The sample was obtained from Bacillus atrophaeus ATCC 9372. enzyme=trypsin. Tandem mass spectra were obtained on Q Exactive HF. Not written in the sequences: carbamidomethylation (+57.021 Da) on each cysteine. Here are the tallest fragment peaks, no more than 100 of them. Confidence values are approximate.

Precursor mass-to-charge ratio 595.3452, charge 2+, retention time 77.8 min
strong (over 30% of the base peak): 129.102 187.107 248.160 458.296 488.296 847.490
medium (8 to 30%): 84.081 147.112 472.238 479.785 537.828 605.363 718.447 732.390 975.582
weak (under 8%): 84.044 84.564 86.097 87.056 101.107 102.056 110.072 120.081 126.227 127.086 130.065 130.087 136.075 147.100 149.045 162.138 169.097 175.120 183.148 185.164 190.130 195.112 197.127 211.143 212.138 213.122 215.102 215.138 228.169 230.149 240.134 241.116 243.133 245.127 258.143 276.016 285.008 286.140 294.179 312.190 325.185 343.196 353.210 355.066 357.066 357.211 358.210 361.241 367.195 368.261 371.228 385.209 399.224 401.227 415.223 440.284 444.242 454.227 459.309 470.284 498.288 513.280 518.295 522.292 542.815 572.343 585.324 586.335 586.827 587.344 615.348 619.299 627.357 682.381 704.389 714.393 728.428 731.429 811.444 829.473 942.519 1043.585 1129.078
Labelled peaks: 147.112 = y1+ | 248.160 = y2+ | 361.241 = y3+ | 458.296 = y4+ | 605.363 = y5+ | 718.447 = y6+ | 847.490 = y7+ | 975.582 = y8+ | 488.296 = y8++ | 537.828 = y9++ | 215.102 = b2+ | 343.196 = b3+ | 472.238 = b4+ | 585.324 = b5+ | 732.390 = b6+ | 415.223 = b7++ | 942.519 = b8+ | 522.292 = b9++ | 129.102 = y1-H2O+ | 130.087 = y1-NH3+ | 230.149 = y2-H2O+ | 440.284 = y4-H2O+ | 294.179 = y5-H2O++ | 829.473 = y7-H2O+ | 479.785 = y8-NH3++ | 325.185 = b3-H2O+ | 454.227 = b4-H2O+ | 513.280 = b9-H2O++ | 187.107 = a2+ | 444.242 = a4+ | 586.335 = prec-H2O++ | 586.827 = prec-NH3++ | 183.148 = int PI-CO | 197.127 = int IT-H2O | 211.143 = int PI | 215.138 = int IT | 228.169 = int VK | 240.134 = int KE-H2O | 243.133 = int EI | 245.127 = int FP | 258.143 = int KE | 312.190 = int PIT | 357.211 = int VKE | 358.210 = int IFP | 371.228 = int KEI | 518.295 = int KEIF | 84.044 = immonium E-H2O | 84.081 = immonium K-NH3 | 86.097 = immonium L/I | 101.107 = immonium K | 102.056 = immonium E | 120.081 = immonium F
Putative peptide: DVKEIFPITK
ID confidence: 0.99
Alternatives: none found
Modifications: none | Formula: C56H92N12O16 | Mass error: +0.4 ppm | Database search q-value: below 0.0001 | Protein: Polyamine aminopropyltransferase (speE, A0ABN3ZF21) | Residues: 206-215 | Taxon: Bacillus atrophaeus | Measured neutral mass: 1188.676 Da | Residues whose order the peaks leave open: none